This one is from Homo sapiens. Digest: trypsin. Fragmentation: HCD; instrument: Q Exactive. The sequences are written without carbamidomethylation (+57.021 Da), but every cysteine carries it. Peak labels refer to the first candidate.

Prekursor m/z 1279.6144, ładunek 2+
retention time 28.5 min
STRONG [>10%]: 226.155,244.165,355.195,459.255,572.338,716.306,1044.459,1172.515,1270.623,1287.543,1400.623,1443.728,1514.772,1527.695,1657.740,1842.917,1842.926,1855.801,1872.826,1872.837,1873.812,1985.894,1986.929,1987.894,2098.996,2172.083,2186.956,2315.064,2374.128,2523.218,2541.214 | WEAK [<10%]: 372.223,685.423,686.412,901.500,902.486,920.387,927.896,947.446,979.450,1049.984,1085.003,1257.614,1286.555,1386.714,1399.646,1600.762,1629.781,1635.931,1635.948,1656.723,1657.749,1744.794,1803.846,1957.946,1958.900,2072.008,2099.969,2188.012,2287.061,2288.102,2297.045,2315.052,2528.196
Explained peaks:
mz,ion
244.165,y2 +PK
372.223,y3 +Q
459.255,y4 +S
572.338,y5 +L
685.423,y6 +I
901.500,y8 +SE
1386.714,y12
1629.781,y14 +NE
1842.917,y16 +GR
1957.946,y17 +D
2172.083,y19 +TL
2374.128,y21 +SD
716.306,b7
1172.515,b11
1286.555,b12 +N
1399.646,b13 +L
1657.740,b15 +Q(deam)E
1873.812,b17 +SE
2099.969,b19 +IL
2315.064,b21 +SQ
226.155,y2-H2O
355.195,y3-NH3
1855.801,b17-H2O
1085.003,b20-H2O²⁺
2297.045,b21-H2O
2287.061,a21
1270.623,p-H2O²⁺
Best hit: SPSDTLDGRNENLQ(deam)ESEILSQPK
Confidence: very weak
Also possible: SPSDTLDGRNEN(deam)LQESEILSQPK (very weak); SPSDTLDGRN(deam)ENLQESEILSQPK (very weak)
Observed mass: 2557.214 Da